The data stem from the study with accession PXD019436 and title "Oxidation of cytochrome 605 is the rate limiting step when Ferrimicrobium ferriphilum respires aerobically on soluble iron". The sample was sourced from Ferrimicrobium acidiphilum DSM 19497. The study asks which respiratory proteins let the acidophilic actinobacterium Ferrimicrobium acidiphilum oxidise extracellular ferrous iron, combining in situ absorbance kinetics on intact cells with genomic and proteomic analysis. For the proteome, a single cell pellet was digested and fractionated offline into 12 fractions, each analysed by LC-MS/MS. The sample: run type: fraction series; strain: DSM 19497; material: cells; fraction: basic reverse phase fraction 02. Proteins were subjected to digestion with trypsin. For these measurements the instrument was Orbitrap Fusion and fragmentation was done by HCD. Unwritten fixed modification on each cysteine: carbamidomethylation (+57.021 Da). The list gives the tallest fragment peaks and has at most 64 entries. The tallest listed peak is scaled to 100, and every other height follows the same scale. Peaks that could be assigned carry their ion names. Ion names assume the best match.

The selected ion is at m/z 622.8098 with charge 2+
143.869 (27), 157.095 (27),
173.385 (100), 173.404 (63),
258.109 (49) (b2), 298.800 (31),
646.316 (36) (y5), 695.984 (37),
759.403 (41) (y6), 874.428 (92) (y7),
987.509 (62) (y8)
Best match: EQIDLDVREQ
Match probability: 90%
Modifications: none | Calculated monoisotopic mass: 1243.6044 Da | Precursor error: +0.5 ppm | Share of listed intensity explained: 50% | Backbone bonds with an ion: 4 of 9 | Protein: Small ribosomal subunit protein uS4 (rpsD, A0A0D8FYR5) | Protein positions: 191-200 | Precursor neutral mass: 1243.605 Da | Specificity: one end was not made by the enzyme